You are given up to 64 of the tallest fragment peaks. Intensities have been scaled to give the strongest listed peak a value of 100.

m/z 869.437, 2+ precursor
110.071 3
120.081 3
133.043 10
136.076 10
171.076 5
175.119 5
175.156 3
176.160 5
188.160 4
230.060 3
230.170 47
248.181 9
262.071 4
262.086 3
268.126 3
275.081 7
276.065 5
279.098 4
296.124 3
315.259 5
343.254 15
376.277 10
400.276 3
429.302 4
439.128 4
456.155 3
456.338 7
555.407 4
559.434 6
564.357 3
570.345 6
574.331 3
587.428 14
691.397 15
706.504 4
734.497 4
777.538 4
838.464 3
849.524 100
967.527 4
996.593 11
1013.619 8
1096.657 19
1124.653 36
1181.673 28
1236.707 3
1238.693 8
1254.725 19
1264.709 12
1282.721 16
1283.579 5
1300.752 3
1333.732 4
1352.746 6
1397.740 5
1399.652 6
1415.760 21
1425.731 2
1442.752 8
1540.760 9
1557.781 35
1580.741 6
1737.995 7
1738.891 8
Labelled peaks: 296.124 y2, 456.155 y3, 587.428 b1, 734.497 b2, 849.524 b3, 996.593 b4, 1124.653 b5, 1181.673 b6, 1282.721 b7, 1442.752 b8, 279.098 y2-NH3, 439.128 y3-NH3, 1264.709 b7-H2O, 1425.731 b8-NH3, 559.434 a1, 706.504 a2, 1096.657 a5, 1254.725 a7, 262.086 TC(+57.02) internal, 275.081 C(+57.02)N internal, 120.081 immonium F, 133.043 immonium C(cam), 136.076 immonium Y, 230.170 whole tag
Proposed sequence: (+229.16)-K(+229.16)FDFQGTC(+57.02)NY (confident, 99%)
Modified residues: a TMT 6/10/11-plex tag on the N-terminus, a TMT 6/10/11-plex tag on K1 and carbamidomethylation on C8
Intensity explained: 58%
Cleavages seen: 8 of 9
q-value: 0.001
Species: Homo sapiens
Observed mass: 1736.859 Da
Residues whose order the peaks leave open: N9-Y10

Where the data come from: Species sampled: Homo sapiens. Sample conditions: material: esophageal biopsy; multiplexed: Barrett's esophagus, paired adjacent normal and non-Barrett's control biopsies. Digest: trypsin. The measurements were made on Q Exactive HF-X. The peak lists were processed by MaxQuant, which moves fragments of known charge to their 1+ m/z.